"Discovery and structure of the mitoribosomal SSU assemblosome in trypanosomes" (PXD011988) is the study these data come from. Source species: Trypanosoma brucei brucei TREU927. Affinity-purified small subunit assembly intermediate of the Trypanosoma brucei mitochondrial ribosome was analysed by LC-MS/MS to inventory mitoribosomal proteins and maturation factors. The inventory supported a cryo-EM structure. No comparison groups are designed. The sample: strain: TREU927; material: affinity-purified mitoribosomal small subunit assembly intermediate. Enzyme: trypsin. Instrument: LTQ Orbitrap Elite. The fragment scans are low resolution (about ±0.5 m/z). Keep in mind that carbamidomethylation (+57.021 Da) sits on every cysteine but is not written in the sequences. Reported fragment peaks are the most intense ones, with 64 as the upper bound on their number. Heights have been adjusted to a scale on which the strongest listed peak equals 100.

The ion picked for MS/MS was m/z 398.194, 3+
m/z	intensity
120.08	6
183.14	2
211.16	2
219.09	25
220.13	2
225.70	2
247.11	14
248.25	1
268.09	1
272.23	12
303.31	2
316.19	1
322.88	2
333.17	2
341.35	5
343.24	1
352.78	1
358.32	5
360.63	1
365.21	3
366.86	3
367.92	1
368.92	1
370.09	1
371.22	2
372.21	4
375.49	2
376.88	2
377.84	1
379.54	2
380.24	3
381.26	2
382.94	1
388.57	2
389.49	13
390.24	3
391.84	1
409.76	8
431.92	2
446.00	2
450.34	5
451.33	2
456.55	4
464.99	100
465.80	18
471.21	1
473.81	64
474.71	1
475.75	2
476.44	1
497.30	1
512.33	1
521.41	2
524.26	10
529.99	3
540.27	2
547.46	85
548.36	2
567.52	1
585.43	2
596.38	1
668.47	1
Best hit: VFQHCAFQR (very strong, 99%)
Modifications: only the fixed ones
Molecular formula: C53H77N17O13S
Explained intensity: 48%
Bond coverage: 6 of 8
Neutral mass: 1191.560 Da
Order taken from the database: F7-R9
Assignments: y3 +FQR (450.34); y4 +A (521.41); y5++ +C (341.35); y6++ +H (409.76); y7++ +Q (473.81); y8++ +F (547.46); b2 +VF (247.11); b6++ (372.21); a2 (219.09); imm(F) (120.08); y3 iso1 (451.33)